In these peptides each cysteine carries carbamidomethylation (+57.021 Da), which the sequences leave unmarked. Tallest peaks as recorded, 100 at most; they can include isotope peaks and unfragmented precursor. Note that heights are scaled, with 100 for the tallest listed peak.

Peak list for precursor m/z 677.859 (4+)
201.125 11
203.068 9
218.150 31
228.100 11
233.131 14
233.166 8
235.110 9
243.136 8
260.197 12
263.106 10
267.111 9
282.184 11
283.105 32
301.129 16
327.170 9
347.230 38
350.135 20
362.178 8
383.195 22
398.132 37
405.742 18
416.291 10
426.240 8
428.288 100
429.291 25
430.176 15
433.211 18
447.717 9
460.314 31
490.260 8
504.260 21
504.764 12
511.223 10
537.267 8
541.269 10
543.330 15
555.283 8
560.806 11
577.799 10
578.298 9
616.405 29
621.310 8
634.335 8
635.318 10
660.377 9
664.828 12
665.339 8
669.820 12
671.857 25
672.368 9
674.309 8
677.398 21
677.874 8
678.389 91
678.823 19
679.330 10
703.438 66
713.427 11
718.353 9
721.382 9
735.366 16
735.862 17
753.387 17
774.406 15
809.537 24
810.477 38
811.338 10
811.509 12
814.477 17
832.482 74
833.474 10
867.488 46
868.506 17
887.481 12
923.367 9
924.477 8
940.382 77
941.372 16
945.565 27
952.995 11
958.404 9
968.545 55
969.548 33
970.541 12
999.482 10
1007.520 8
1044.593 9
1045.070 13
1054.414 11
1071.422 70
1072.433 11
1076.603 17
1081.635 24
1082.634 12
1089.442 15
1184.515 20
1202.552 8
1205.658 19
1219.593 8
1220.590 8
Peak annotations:
218.150 y2
428.288 y4
713.427 y7
810.477 y8
405.742 y8^2
867.488 y9
968.545 y10
1081.635 y11
201.125 y2-NH3
228.100 b3-H2O
282.184 internal-PIA
350.135 internal-SDF
383.195 internal-PGID
433.211 internal-DFLG
429.291 y4 iso1
969.548 y10 iso1
1082.634 y11 iso1
Candidate sequences:
1) GTSDFLGINHYATHLITGPGIDPIAK	good
Calculated mass: 2707.3970 Da; Cleavages seen: 7 of 25; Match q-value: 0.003; From protein: beta-glucosidase (692627, Q86D78); Residues: 320-345; Species: Bombyx mori; Observed mass: 2707.407 Da

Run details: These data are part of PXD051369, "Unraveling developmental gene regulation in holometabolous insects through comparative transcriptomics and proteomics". Material from Bombyx mori was analysed. The sample: material: whole animal; time: pupa, day 3 post-pupation; stage: pupa. Cleaved with trypsin. Instrument used: Orbitrap Exploris 480. Fragmentation used: HCD.